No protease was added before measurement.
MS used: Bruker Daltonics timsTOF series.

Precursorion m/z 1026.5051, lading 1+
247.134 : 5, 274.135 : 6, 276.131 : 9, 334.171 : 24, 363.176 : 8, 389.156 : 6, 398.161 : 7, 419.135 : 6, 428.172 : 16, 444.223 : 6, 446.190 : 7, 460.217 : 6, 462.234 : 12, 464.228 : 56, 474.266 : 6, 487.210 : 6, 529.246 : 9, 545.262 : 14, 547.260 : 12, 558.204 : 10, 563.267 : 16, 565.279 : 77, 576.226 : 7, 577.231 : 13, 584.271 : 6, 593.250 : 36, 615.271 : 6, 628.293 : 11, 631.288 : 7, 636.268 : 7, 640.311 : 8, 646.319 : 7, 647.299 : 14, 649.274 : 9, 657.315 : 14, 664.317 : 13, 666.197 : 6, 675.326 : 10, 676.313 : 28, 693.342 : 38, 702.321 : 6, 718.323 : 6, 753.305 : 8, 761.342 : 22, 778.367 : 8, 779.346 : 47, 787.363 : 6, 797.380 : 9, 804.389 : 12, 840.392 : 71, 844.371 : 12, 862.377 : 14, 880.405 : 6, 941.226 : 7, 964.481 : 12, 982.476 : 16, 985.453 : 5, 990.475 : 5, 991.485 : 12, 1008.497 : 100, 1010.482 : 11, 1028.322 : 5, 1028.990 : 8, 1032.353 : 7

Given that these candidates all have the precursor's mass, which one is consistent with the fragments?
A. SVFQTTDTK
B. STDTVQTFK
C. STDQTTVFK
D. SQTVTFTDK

Choice A, SVFQTTDTK. Series b and y, matched ions: 11 for A, 1 for B, 1 for C and 3 for D.

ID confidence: 0.99
Peak identities: int. FQ (276.131); b3 (334.171); y3 (363.176); b4-H2O (444.223); b4 (462.234); y4 (464.228); b5-H2O (545.262); y5-H2O (547.260); b5 (563.267); y5 (565.279); b6-H2O (646.319); b6-NH3 (647.299); b6 (664.317); y6-H2O (675.326); y6-NH3 (676.313); y6 (693.342); b7-H2O (761.342); b7 (779.346); y7 (840.392); b8-H2O (862.377); b8 (880.405); parent-H2O (1008.497)